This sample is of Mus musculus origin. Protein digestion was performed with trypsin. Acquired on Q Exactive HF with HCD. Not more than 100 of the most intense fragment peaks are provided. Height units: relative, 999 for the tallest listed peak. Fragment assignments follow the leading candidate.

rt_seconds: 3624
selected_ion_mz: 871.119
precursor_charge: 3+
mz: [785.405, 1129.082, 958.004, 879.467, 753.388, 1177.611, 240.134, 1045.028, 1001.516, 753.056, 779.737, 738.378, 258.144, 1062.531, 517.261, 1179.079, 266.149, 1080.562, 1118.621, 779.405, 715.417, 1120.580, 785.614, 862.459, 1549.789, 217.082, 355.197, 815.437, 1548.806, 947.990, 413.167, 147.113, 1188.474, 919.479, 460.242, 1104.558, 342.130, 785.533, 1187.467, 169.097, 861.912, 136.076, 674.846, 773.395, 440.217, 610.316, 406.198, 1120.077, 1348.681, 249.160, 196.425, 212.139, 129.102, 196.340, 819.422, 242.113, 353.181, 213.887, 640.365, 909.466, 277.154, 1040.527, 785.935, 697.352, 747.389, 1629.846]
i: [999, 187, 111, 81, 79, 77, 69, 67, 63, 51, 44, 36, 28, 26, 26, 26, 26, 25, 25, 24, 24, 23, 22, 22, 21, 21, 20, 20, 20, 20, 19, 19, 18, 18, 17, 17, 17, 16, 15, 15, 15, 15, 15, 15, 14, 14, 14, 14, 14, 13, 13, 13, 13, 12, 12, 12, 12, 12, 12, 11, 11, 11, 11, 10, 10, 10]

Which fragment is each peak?
147.113 y1, 460.242 y4, 517.261 y5, 879.467 y9, 1348.681 y13, 674.846 y13(2+), 1629.846 y16, 815.437 y16(2+), 909.466 y18(2+), 958.004 y19(2+), 1001.516 y20(2+), 1045.028 y21(2+), 1080.562 y22(2+), 1129.082 y23(2+), 1177.611 y24(2+), 785.405 y24(3+), 258.144 b3, 355.197 b4, 610.316 b7, 697.352 b8, 129.102 y1-18, 1120.077 y23-18(2+), 1120.580 y23-17(2+), 240.134 b3-18, 242.113 int GPS, 266.149 int PPA, 353.181 int PPAS, 440.217 int PPASS

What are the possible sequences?
GSLPPASSPTSPALPRSEPPPAGPSEK
Probability correct: 99%